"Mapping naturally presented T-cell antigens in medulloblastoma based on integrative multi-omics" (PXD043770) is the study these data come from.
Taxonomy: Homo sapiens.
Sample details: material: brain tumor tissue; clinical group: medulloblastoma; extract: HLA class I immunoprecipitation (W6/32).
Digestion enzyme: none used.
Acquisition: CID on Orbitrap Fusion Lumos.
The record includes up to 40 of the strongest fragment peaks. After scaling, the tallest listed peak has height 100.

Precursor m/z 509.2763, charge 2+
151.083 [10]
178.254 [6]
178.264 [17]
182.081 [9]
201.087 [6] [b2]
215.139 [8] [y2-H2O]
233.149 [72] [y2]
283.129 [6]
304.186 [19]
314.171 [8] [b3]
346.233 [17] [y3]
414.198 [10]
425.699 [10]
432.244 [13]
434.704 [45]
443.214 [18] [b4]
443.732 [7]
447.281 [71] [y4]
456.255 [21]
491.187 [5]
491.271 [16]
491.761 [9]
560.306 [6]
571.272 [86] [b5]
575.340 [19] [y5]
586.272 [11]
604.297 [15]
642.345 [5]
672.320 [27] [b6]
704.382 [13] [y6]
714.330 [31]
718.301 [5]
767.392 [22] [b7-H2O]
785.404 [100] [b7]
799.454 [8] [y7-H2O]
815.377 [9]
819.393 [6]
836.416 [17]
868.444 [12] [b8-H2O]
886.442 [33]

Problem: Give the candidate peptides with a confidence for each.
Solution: {"AEIEQTITL": 0.99}
Looks chimeric with: EEVDLQTAL, 2+, precursor 509.26. Ions: 304.186 y3, 432.244 y4, 586.272 b5, 714.330 b6, 815.377 b7